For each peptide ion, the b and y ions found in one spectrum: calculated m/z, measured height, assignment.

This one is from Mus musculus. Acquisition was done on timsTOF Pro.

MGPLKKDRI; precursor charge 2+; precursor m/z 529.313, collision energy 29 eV
399.206 (360) (b4+)
403.230 (494) (y3+)
527.301 (274) (b5+)
531.325 (1000) (y4+)
655.396 (232) (b6+)
659.420 (902) (y5+)
770.423 (342) (b7+)
772.504 (384) (y6+)
869.557 (311) (y7+)
926.578 (390) (y8+)

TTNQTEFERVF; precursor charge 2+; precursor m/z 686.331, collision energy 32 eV
317.146 (1000) (b3+)
445.204 (677) (b4+)
546.252 (545) (b5+)
550.298 (677) (y4+)
697.367 (970) (y5+)
822.363 (273) (b7+)
826.409 (545) (y6+)
927.457 (404) (y7+)
1055.516 (424) (y8+)

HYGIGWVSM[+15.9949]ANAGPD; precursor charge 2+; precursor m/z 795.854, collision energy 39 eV
301.130 (622) (b2+)
358.151 (611) (b3+)
359.156 (456) (y4+)
471.235 (533) (b4+)
473.199 (855) (y5+)
528.257 (722) (b5+)
544.236 (233) (y6+)
691.272 (233) (y7+)
714.336 (600) (b6+)
778.304 (822) (y8+)
813.404 (1000) (b7+)
877.372 (500) (y9+)
900.436 (333) (b8+)
1047.472 (733) (b9+)